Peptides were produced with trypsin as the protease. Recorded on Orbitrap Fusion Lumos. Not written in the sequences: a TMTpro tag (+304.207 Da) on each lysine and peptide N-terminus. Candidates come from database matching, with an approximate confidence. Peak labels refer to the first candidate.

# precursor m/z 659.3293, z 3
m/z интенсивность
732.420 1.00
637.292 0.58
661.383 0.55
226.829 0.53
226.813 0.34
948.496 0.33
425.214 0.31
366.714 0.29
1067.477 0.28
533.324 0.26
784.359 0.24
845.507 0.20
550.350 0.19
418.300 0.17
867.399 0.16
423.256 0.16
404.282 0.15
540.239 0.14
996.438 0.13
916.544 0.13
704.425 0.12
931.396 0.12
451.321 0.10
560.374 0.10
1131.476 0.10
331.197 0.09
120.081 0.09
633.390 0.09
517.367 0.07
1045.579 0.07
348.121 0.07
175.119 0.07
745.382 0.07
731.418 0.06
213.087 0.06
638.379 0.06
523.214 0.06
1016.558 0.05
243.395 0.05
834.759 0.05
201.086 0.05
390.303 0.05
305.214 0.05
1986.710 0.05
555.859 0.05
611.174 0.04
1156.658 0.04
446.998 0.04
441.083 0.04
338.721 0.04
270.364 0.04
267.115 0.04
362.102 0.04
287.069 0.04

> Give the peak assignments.
732.42 b4; 637.29 y5; 661.38 b3; 425.21 y3; 1067.48 y9-CH4SO; 533.32 b2; 784.36 y6; 845.51 b5; 418.30 b1; 867.40 y7-CH4SO; 540.24 y4; 996.44 y8-CH4SO; 916.54 b6; 704.43 a4; 931.40 y7; 1131.48 y9; 120.08 F immonium; 633.39 a3; 1045.58 b7; 348.12 internal AEM(ox); 175.12 y1; 213.09 internal PD; 523.21 y4-NH3; 201.09 internal AE; 390.30 a1; 305.21 intact tag

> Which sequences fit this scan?
* LDQALAEM(ox)FPDYSR, very high, 99%

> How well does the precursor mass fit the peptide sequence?
Theoretical m/z 659.3300; mass error -1.1 ppm.

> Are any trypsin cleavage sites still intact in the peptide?
No site was missed.